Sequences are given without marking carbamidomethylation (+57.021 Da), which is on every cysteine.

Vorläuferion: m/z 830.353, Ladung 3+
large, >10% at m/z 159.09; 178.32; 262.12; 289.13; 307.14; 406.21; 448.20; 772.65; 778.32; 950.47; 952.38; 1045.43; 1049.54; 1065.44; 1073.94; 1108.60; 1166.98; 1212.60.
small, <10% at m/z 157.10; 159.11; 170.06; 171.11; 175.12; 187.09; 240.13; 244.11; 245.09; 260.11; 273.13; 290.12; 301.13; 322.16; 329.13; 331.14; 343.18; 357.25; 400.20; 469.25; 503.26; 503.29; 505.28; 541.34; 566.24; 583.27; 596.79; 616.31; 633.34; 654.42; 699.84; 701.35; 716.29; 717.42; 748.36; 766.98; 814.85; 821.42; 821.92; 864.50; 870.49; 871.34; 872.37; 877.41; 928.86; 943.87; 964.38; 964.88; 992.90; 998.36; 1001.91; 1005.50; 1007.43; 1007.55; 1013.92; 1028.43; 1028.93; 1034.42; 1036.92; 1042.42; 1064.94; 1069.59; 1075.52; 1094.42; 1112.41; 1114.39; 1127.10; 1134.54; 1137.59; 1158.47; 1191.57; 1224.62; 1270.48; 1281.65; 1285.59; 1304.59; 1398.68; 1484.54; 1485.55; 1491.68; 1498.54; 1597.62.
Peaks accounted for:
- 307.14: y2
- 406.21: y3
- 505.28: y4
- 633.34: y5
- 748.36: y6
- 877.41: y7
- 1005.50: y8
- 503.26: y8++
- 1134.54: y9
- 1191.57: y10
- 1491.68: y12
- 814.85: y13++
- 872.37: y14++
- 952.38: y15++
- 1001.91: y16++
- 1045.43: y17++
- 1073.94: y18++
- 716.29: y18+++
- 1166.98: y19++
- 778.32: y19+++
- 157.10: b2
- 343.18: b3
- 400.20: b4
- 998.36: b9
- 1112.41: b10
- 1484.54: b13
- 871.34: b15++
- 928.86: b16++
- 992.90: b17++
- 1042.42: b18++
- 289.13: y2-H2O
- 290.12: y2-NH3
- 616.31: y5-NH3
- 943.87: y15-NH3++
- 1036.92: y17-NH3++
- 1064.94: y18-H2O++
- 1065.44: y18-NH3++
- 1158.47: y19-NH3++
- 244.11: WG internal
- 260.11: VC internal
- 273.13: NW-CO internal
- 301.13: NW internal
- 331.14: WGS internal
- 159.09: immonium W
- 1485.55: b13 isotope
Top candidate: GVWGSVCDDNWGEKEDQVVCK, carrying a sodium ion in place of a proton (+21.982 Da) at an undetermined site
Assignment confidence: 0.90
Protein: CD5 antigen-like (CD5L, O43866)
Species: Homo sapiens

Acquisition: Organism of origin: Homo sapiens. Experimental condition: method: Orbitrap Fusion Lumos, trypsin digest, EThcD. Protease used: trypsin. Peptides were fragmented with HCD.